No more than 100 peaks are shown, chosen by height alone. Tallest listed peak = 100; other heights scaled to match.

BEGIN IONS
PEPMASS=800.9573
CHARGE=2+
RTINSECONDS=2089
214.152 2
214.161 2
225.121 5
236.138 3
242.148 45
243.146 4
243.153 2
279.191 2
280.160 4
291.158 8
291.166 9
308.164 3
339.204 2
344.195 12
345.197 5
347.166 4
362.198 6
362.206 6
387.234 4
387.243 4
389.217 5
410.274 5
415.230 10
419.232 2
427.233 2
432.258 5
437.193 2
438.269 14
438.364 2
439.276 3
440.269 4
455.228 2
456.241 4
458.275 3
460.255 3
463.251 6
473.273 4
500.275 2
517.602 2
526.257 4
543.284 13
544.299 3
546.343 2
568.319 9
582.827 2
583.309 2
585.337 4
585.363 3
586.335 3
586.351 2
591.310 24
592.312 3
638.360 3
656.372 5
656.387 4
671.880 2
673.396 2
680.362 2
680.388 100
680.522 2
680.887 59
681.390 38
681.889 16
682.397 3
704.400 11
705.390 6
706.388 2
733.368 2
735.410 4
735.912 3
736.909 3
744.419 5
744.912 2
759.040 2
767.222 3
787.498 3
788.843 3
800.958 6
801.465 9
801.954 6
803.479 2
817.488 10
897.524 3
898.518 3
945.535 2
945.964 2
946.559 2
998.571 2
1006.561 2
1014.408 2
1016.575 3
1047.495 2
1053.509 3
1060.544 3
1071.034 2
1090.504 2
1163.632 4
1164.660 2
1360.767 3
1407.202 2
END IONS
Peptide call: LQPVFAQLIQTASGK
Confidence in the match: 99%
Mods: none
Molecular formula: C73H121N19O21
Precursor mass error: +1.0 ppm
Matched intensity: 70%
Cleavages seen: 12 of 14
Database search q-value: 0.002
From protein: photosystem I (psaB, D9IXI4)
Observed mass: 1599.900 Da
Specificity: one end was not made by the enzyme
Residues whose order the peaks leave open: S13-K15
Fragment matches:
y3 +SGK: 291.166
y4 +A: 362.206
y5 +T: 463.251
y6 +Q: 591.310
y7 +I: 704.400
y8 +L: 817.488
y9 +Q: 945.535
y9 2+: 473.273
y10 +A: 1016.575
y11 +F: 1163.632
y13 2+ +PV: 680.388
y14 2+ +Q: 744.419
b2 +LQ: 242.148
b3 +P: 339.204
b4 +V: 438.269
b5 +F: 585.337
b6 +A: 656.372
b8 +QL: 897.524
y4-H2O: 344.195
y10-H2O: 998.571
y10-NH3 2+: 500.275
y13-NH3 2+: 671.880
y14-H2O 2+: 735.410
b2-NH3: 225.121
b5-NH3: 568.319
b6-H2O: 638.360
a2: 214.152
a4: 410.274
precursor 2+: 800.958
internal FAQL: 460.255
b2 iso1: 243.153
y4-H2O iso1: 345.197
b4 iso1: 439.276
y6 iso1: 592.312
y13 2+ iso1: 680.887
y13 2+ iso2: 681.390
y13 2+ iso3: 681.889
y14-H2O 2+ iso1: 735.912
precursor 2+ iso1: 801.465

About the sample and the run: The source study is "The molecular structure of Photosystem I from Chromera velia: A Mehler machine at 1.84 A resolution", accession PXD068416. The origin of the sample is Chromera velia. Sample details: extract: in-gel tryptic digest. Protein digestion was performed with trypsin. The data come from timsTOF SCP.